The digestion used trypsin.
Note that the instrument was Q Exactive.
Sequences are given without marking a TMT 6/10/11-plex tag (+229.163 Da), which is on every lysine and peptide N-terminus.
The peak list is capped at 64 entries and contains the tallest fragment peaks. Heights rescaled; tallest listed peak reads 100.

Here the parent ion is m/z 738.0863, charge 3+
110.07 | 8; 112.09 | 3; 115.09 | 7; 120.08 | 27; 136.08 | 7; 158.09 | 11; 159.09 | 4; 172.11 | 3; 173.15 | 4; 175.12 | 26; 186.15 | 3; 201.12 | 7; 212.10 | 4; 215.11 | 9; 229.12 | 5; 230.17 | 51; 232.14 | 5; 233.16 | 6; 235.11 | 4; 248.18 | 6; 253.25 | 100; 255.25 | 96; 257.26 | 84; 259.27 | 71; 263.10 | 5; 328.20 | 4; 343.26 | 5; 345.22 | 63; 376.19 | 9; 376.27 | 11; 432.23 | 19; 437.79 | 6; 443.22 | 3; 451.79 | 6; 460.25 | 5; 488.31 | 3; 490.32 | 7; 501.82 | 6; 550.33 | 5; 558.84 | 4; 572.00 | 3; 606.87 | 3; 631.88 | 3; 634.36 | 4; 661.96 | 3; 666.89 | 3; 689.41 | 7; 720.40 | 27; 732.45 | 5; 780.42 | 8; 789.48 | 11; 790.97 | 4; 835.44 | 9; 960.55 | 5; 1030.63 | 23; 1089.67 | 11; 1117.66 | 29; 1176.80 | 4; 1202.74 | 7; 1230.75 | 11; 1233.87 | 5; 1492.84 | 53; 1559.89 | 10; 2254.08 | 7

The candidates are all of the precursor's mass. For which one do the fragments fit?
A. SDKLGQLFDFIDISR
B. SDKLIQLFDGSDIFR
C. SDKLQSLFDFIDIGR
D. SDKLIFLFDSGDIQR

C fits best.

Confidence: 99%
Marked peaks:
112.09 → Imm-R-17
120.08 → Imm-F
158.09 → y1-17
175.12 → y1
215.11 → y2-17
230.17 → cleaved tag
232.14 → y2
328.20 → y3-17
345.22 → y3
376.19 → LFD internal
432.23 → b2
443.22 → y4-17
451.79 → b4(2+)
460.25 → y4
550.33 → b6-18(2+)
606.87 → b7-18(2+)
689.41 → b8(2+)
720.40 → y6
789.48 → b3
835.44 → y7
1030.63 → b5
1089.67 → a6
1117.66 → b6
1202.74 → a7
1230.75 → b7
1492.84 → b9